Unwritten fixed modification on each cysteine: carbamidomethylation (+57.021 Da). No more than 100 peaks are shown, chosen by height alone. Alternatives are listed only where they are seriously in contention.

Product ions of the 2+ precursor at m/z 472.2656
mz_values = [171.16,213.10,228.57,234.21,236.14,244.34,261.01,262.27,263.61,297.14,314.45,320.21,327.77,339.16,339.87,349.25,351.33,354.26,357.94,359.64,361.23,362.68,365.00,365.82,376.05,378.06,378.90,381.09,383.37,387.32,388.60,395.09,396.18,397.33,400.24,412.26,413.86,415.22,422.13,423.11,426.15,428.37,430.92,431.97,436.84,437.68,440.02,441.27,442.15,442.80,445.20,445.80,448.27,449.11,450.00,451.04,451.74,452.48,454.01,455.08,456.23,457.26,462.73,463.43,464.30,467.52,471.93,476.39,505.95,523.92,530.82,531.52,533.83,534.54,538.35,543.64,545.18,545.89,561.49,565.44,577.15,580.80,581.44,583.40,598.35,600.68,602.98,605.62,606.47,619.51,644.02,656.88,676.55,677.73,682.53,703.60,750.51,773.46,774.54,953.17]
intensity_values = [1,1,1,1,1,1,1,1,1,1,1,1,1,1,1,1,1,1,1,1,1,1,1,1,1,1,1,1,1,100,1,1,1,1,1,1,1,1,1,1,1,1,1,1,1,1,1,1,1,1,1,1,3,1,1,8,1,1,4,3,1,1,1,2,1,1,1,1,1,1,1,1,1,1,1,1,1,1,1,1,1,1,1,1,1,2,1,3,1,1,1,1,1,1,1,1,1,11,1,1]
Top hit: GLPDLSVSR, probability 98%
Modifications: none
Error: +3.4 ppm
Explained intensity: 62%
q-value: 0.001
Observed mass: 942.517 Da
Order taken from the database: G1-L2, P3-L5, S6-R9
Annotation: y4 (448.27), y7 (773.46), y7^2 (387.32), prec-H2O^2 (463.43), y4 isotope (449.11), y7 isotope (774.54)

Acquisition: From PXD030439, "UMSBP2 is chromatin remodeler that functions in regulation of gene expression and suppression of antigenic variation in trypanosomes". Sample source (organism): Trypanosoma brucei. Experimental condition: material: cell lysate; treatment: affinity pull-down with TbUMSBP2 bait; extract: high-salt eluate, SDS-PAGE gel band, tryptic digest. For digestion, trypsin was used. The peptide ions were fragmented by CID; the mass spectrometer was LTQ Orbitrap. Expect fragment mass errors of up to 0.5 m/z.